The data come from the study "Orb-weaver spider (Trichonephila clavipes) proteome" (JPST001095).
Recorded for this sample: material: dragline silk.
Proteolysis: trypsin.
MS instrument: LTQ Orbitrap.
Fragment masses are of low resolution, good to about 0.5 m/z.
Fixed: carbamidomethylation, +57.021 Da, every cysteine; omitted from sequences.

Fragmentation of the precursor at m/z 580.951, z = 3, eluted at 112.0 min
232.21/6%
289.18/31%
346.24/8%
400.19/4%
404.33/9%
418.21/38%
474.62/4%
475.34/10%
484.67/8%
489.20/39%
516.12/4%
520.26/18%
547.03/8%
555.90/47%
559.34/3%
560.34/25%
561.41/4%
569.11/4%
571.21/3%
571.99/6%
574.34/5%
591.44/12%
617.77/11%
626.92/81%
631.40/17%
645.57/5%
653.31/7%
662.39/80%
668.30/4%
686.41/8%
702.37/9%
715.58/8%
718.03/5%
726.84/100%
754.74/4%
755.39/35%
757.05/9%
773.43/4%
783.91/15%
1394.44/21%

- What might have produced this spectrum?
  GRGPGGESGAAAAAAAAEGGR
P(correct): 0.99
Other candidates: nothing close

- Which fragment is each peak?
  m/z 726.84: b18²⁺
m/z 626.92: b16²⁺
m/z 662.39: b17²⁺
m/z 555.90: b14²⁺
m/z 489.20: y5
m/z 418.21: y4
m/z 755.39: b9 or b19²⁺
m/z 289.18: y3
m/z 560.34: y6
m/z 520.26: b13²⁺
m/z 631.40: y7
m/z 783.91: b20²⁺
m/z 591.44: b15²⁺
m/z 617.77: b16-H2O²⁺
m/z 702.37: y8
m/z 653.31: b17-H2O²⁺
m/z 232.21: y2
m/z 718.03: b18-H2O²⁺
m/z 773.43: y9
m/z 561.41: y6 iso1
m/z 400.19: y4-H2O

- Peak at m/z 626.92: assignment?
  m/z 626.92 corresponds to b16²⁺, i.e. the first 16 residues (GRGPGGESGAAAAAAA), charge 2+.

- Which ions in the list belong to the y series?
  y2, y3, y4, y5, y6, y7, y8 and y9.

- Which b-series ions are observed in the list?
  b13, b14, b15, b16, b17, b18 and b20.